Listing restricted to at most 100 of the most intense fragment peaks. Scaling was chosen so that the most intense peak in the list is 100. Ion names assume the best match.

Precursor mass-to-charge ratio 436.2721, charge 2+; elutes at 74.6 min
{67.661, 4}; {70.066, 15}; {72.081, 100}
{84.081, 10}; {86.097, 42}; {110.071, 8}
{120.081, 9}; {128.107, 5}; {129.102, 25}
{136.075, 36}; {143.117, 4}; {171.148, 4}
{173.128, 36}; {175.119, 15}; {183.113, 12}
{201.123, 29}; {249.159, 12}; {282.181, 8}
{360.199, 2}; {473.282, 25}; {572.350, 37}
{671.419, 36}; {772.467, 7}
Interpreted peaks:
immonium V	72.08
immonium L/I	86.10
a2	173.13
y1	175.12
b2-H2O	183.11
b2	201.12
b3-H2O	282.18
y3	360.20
y4	473.28
y5	572.35
y6	671.42
y7	772.47
Top candidate: VTVVLNAR
ID confidence: 0.99
Explained intensity: 72% | Bond coverage: 6 of 7 | Protein match: Phenylalanine--tRNA ligase alpha subunit (pheS, Q88K23) | Position in protein: 67-74 | Taxon: Pseudomonas putida | Order not fixed by the main ion series: N6-A7

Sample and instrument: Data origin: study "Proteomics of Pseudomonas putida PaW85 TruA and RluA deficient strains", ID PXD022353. The sample originates from Pseudomonas putida KT2440. Experimental condition: strain: PaW85 (KT2440 isogenic); material: whole cells; genotype: rluA deletion; medium: M9 glucose + casamino acids; time: mid-log phase. Cleavage enzyme: trypsin. Instrument used: LTQ Orbitrap XL.